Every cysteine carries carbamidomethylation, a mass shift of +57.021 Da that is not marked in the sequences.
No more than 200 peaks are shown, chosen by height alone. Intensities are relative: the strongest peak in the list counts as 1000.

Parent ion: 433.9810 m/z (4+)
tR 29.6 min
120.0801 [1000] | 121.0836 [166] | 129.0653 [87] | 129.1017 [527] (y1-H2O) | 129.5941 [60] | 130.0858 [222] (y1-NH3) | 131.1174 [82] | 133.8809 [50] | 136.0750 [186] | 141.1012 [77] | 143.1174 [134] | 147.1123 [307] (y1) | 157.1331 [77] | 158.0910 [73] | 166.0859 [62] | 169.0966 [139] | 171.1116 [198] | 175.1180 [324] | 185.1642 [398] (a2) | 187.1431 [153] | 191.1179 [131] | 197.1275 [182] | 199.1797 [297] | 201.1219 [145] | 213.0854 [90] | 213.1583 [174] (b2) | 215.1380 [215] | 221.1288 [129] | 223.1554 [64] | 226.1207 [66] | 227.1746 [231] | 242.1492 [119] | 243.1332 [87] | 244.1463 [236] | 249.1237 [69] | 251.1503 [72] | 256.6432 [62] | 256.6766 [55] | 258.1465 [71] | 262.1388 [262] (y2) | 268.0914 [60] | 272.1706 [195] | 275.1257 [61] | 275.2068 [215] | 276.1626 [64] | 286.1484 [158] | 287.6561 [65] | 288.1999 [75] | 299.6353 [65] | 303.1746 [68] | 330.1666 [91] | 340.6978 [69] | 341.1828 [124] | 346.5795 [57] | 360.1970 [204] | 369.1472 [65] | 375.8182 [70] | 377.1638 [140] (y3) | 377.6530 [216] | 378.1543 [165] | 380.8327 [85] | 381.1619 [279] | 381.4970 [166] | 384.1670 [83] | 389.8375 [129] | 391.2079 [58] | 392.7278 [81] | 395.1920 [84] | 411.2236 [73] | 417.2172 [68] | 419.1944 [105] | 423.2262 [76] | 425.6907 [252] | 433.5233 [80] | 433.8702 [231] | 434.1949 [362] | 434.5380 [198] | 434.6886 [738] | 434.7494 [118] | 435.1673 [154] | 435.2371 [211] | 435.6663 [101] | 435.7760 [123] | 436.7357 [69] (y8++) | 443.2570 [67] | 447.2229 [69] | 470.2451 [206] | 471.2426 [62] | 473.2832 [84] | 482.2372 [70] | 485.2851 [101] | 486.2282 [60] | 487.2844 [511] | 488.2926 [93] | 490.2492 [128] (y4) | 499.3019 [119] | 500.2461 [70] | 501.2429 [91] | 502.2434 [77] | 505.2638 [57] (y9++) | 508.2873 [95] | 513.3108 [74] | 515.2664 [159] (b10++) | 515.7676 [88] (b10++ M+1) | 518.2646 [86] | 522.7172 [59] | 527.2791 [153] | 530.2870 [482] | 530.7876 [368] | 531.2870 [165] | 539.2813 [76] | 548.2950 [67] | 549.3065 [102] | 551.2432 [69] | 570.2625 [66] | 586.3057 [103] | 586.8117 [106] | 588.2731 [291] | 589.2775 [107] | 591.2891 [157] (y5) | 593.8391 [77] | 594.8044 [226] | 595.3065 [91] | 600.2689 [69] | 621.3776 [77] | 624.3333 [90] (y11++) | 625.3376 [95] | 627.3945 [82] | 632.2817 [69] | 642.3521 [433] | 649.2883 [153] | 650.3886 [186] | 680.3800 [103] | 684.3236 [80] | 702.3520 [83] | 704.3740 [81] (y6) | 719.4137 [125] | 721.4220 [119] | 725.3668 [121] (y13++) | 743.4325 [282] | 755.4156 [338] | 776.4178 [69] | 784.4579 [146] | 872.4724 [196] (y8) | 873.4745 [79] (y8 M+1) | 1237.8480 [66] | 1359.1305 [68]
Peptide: IVAAMTHHPAITLDDK
How sure: 0.99
Molecular formula: C76H125N21O23S; Share of listed intensity explained: 15%; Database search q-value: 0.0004; Source protein: Germline survival defective-1 (gls-1, Q8I4M5); Position in protein: 616-631; Residues whose order the peaks leave open: I1-V2, A4-M5, T6-H7, P9-A10

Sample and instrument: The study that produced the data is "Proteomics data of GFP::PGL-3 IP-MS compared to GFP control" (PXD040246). The specimen is from Caenorhabditis elegans. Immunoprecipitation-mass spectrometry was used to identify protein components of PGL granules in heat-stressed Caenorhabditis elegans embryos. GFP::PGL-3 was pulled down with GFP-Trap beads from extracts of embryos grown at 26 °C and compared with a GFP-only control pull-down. Experimental condition: material: embryos; treatment: heat stress (26 °C); extract: GFP-Trap immunoprecipitation. The digesting enzyme was trypsin. Fragment spectra were generated by HCD and measured on Orbitrap Exploris 480.